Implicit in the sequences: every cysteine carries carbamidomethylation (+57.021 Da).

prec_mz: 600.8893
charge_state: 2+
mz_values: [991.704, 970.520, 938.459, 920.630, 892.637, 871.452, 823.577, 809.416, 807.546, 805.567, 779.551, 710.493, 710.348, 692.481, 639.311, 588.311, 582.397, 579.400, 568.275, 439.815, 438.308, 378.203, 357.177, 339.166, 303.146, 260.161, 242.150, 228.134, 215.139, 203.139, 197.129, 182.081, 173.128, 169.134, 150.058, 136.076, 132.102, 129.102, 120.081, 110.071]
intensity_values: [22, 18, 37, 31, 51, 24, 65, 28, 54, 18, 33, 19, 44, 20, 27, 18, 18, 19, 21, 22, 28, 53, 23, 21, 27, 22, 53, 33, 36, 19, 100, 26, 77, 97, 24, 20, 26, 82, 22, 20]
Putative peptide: KIQKVLLPVY
Est. probability: 90%
Also possible: none
Modifications: none; Formula: C59H101N13O13; Calculated mass: 1199.7642 Da; Matched intensity: 23%; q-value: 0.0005; Observed mass: 1199.764 Da; Termini: one end was not made by the enzyme; Stretches of unproven order: K1-L6
Identified fragments:
823.577 → b7
378.203 → y3
892.637 → a8
920.630 → b8
182.081 → y1
136.076 → immonium Y
692.481 → b6-H2O
579.400 → b5-H2O
710.493 → b6
805.567 → b7-H2O

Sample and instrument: The biological material was derived from Caenorhabditis elegans. Sample details: strain: syp-4::ha(ie29); gfp::cosa-1(meIs8); genotype: HA-tagged SYP-4, GFP-tagged COSA-1; material: meiotic nuclei from germline; time: young adult (48 hours after L1); medium: peptone-enriched nematode growth medium with E. coli OP50; treatment: bait: anti-HA antibody (SYP-4::HA); extract: anti-HA immunoprecipitation, in-gel digestion. Proteins were digested with chymotrypsin.